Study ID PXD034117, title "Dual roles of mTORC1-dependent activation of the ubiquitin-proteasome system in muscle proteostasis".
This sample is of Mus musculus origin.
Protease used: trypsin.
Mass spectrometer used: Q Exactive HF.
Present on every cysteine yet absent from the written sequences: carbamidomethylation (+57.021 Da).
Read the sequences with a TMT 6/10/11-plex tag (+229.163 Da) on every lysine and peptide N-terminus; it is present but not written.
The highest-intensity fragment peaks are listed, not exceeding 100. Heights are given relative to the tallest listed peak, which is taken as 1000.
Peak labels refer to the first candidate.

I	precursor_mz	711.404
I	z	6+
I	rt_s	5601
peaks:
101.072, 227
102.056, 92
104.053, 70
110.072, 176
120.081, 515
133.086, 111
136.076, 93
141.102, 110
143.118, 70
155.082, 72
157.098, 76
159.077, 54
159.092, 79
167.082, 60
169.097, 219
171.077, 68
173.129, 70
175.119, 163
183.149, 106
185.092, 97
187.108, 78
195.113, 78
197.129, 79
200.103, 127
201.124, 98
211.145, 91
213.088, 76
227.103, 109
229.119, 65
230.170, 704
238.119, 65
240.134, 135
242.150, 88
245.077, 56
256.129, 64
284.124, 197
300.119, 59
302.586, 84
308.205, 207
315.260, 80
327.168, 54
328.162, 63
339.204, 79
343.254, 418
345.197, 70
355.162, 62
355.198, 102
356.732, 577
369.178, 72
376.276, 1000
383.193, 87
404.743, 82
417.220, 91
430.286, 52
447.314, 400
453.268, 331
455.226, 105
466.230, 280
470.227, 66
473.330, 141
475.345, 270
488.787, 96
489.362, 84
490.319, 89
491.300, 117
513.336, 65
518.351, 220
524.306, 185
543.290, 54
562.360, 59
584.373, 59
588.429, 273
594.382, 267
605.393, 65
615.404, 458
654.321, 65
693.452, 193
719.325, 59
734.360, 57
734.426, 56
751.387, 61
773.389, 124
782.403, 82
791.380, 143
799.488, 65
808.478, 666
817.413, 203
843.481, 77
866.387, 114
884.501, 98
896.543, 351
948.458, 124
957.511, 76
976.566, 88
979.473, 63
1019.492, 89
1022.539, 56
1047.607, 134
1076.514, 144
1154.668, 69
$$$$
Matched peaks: [(376.28, "y1 +K"), (447.31, "y2 +A"), (518.35, "y3 +A"), (615.40, "y4 +P"), (308.21, "y4^2"), (356.73, "y5^2 +P"), (799.49, "y6 +S"), (896.54, "y7 +P"), (343.25, "b1 +L"), (594.38, "b4 +PPG"), (693.45, "b5 +V"), (808.48, "b6 +D"), (976.57, "b8 +PA"), (1047.61, "b9 +A"), (430.29, "y2-NH3"), (315.26, "a1"), (238.12, "int(PAS-H2O)"), (240.13, "int(PAA)"), (242.15, "int(AAV)"), (256.13, "int(PAS)"), (284.12, "int(DPA)"), (327.17, "int(PASA)"), (328.16, "int(QAQ)"), (339.20, "int(QLP)"), (355.16, "int(DPAA)"), (369.18, "int(PGVD)"), (383.19, "int(VDPA)"), (455.23, "int(PASAQ)"), (466.23, "int(PPGVD)"), (101.07, "imm Q"), (102.06, "imm E"), (230.17, "cleaved tag")]
Candidate: LPPGVDPAAVTSALSPEGVLSIQATPASAQAQLPSPPAAK, good
Matched intensity: 51%
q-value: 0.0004
Protein's organism: Mus musculus
Precursor neutral mass: 4262.380 Da
Residues whose order the peaks leave open: P2-G4, P7-A8, V10-L33